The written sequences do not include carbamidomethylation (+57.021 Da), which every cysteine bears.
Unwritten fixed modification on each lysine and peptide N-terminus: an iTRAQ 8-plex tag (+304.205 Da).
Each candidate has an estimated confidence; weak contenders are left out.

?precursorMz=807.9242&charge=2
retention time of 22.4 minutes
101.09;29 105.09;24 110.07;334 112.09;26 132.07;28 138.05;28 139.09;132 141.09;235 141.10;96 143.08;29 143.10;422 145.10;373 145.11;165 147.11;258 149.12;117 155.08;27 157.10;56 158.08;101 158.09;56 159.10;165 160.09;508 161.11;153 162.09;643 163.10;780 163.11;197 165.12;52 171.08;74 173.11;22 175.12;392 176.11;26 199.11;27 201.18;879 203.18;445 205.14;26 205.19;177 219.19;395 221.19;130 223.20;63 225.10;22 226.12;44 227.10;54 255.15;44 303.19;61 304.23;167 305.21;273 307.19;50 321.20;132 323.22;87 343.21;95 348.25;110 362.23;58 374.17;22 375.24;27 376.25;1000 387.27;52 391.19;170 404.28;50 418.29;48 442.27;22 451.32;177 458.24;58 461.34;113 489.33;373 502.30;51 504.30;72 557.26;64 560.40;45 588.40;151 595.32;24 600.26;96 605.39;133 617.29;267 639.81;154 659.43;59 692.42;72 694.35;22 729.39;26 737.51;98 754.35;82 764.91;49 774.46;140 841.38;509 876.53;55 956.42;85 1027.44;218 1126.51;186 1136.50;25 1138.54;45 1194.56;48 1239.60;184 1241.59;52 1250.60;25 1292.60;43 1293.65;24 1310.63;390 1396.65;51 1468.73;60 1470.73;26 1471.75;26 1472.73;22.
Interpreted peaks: 175.12 y1, 391.19 y3, 617.29 y5, 754.35 y6, 841.38 y7, 956.42 y8, 1027.44 y9, 1126.51 y10, 1239.60 y11, 376.25 b1, 489.33 b2, 588.40 b3, 659.43 b4, 774.46 b5, 158.09 y1-NH3, 374.17 y3-NH3, 600.26 y5-NH3, 348.25 a1, 461.34 a2, 560.40 a3, 110.07 H immonium, 112.09 R-NH3 immonium
Leading candidate: ALVADSHPESER
Posterior probability: 0.99
PTMs: only the fixed ones
Chemical formula: C61[13C]7H111N20[15N]O24
Monoisotopic mass: 1613.8316 Da
Precursor mass error: +1.4 ppm
Share of listed intensity explained: 31%
Bond coverage: 9 of 11
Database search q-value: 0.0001
Source protein: Spectrin beta chain, non-erythrocytic 1 (SPTBN1, Q01082)
Location: 1657-1668
Organism: Homo sapiens
Precursor neutral mass: 1613.834 Da

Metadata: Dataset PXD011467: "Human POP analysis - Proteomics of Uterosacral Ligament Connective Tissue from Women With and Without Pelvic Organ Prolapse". The sample is from Homo sapiens. The sample: material: uterosacral ligament connective tissue. Digested with trypsin. The data come from Q Exactive.